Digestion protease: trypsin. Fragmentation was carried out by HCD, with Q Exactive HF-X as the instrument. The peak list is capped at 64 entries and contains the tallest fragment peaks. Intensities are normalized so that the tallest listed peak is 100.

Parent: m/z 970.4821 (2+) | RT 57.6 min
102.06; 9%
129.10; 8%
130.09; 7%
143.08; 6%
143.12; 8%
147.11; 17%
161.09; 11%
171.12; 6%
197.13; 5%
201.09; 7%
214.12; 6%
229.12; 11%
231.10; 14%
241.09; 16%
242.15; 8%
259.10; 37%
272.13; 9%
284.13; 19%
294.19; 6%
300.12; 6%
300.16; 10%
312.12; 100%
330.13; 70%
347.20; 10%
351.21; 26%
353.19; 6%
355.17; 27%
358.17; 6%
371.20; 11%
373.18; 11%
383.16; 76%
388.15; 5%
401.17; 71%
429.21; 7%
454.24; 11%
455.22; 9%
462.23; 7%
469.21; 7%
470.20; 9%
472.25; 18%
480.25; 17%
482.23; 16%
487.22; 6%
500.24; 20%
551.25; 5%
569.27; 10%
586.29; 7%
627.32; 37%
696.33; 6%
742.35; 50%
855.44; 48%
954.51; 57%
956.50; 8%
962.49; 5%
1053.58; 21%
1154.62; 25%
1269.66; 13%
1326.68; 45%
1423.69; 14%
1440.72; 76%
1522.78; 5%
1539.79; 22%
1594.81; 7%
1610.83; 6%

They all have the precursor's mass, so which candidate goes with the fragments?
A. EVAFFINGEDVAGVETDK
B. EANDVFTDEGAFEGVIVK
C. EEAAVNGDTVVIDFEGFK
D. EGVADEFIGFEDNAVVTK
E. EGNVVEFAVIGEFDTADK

Candidate C.

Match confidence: 0.99
Annotation: 102.06 (a1+) | 129.10 (y1-H2O+) | 130.09 (y1-NH3+) | 143.08 (internal AA) | 143.12 (internal AV-CO) | 147.11 (y1+) | 171.12 (internal AV) | 201.09 (internal EA) | 214.12 (internal VN) | 229.12 (internal ID) | 231.10 (a2+) | 241.09 (b2-H2O+) | 242.15 (internal AAV) | 259.10 (b2+) | 272.13 (internal EAA) | 294.19 (y2+) | 312.12 (b3-H2O+) | 330.13 (b3+) | 351.21 (y3+) | 371.20 (internal EAAV) | 373.18 (a4+) | 383.16 (b4-H2O+) | 388.15 (internal NGDT) | 401.17 (b4+) | 472.25 (a5+) | 480.25 (y4+) | 482.23 (b5-H2O+) | 500.24 (b5+) | 627.32 (y5+) | 742.35 (y6+) | 855.44 (y7+) | 954.51 (y8+) | 1053.58 (y9+) | 1154.62 (y10+) | 1269.66 (y11+) | 1326.68 (y12+) | 1423.69 (y13-NH3+) | 1440.72 (y13+) | 1522.78 (y14-NH3+) | 1539.79 (y14+) | 1610.83 (y15+)